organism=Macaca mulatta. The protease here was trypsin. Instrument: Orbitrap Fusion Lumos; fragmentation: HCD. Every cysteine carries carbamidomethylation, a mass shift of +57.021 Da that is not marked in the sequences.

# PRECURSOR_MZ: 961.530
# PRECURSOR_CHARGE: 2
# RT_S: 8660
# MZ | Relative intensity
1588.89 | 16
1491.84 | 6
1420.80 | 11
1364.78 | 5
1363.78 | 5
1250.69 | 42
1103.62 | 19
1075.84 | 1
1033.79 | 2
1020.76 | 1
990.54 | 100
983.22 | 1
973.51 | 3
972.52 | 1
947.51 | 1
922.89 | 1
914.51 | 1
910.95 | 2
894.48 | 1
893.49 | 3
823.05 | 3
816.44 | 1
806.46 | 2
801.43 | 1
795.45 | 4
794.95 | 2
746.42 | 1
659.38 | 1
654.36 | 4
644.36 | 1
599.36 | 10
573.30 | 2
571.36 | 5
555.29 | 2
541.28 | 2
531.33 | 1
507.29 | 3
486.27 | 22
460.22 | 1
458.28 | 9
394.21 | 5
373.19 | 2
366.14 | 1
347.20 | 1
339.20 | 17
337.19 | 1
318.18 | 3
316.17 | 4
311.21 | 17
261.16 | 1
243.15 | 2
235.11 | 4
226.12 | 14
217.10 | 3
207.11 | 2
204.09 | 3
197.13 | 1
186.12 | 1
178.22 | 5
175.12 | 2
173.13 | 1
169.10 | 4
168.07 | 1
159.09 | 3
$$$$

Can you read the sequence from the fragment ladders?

With m/z 961.530 and charge 2+, the precursor has a neutral mass of 1921.045 Da.

Take water plus a proton (19.018) as the start and read the y series from the C-terminus:
y1 175.12: +156.10 = R
y3 347.20: +172.08 = a gap that may be A + T (this step gives no order)
y5 531.33: +184.13 = a gap that may be A + L/I (this step gives no order)
y6 659.38: +128.05 = Q
y7 806.46: +147.08 = F
y8 893.49: +87.03 = S
y9 990.54: +97.05 = P
y10 1103.62: +113.08 = L/I
y11 1250.69: +147.07 = F
y12 1363.78: +113.09 = L/I
y13 1420.80: +57.02 = G
y14 1491.84: +71.04 = A
y15 1588.89: +97.05 = P
Intact peptide (MH+) less the final y ion: 333.16 = a gap that may be F + W (this step gives no order)

The steps fix [333.16]PAGLFLPSFQ[184.13][172.08]R, where a mass stands for residues that they leave open. Read L as L or I.

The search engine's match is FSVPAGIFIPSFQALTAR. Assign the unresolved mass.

Gap 333.16 -> FSV (333.169)
Gap 184.13 -> AL (184.121)
Gap 172.08 -> TA (172.085)
Calculated mass 1921.046 Da; observed 1921.045 Da.

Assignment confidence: confident
Annotation: 990.54 = y_9; 1250.69 = y_11; 486.27 = int(PAGIF); 1103.62 = y_10; 339.20 = int(PAGI); 1588.89 = y_15; 226.12 = int(PAG); 1420.80 = y_13; 599.36 = int(PAGIFI); 1491.84 = y_14; 1364.78 = y_12 iso1; 1363.78 = y_12; 316.17 = b_3-H2O; 654.36 = b_7-H2O; 169.10 = int(PA); 235.11 = b_2; 973.51 = y_9-NH3; 893.49 = y_8; 217.10 = b_2-H2O; 318.18 = int(GIF); 207.11 = a_2; 794.95 = y_15++; 175.12 = y_1; 541.28 = b_6-H2O; 806.46 = y_7; 659.38 = y_6; 531.33 = y_5; 347.20 = y_3; 801.43 = b_8-H2O; 972.52 = y_9-H2O; 914.51 = b_9-H2O; 460.22 = int(PSFQ); 746.42 = y_14++; 197.13 = int(VP); 261.16 = int(IF)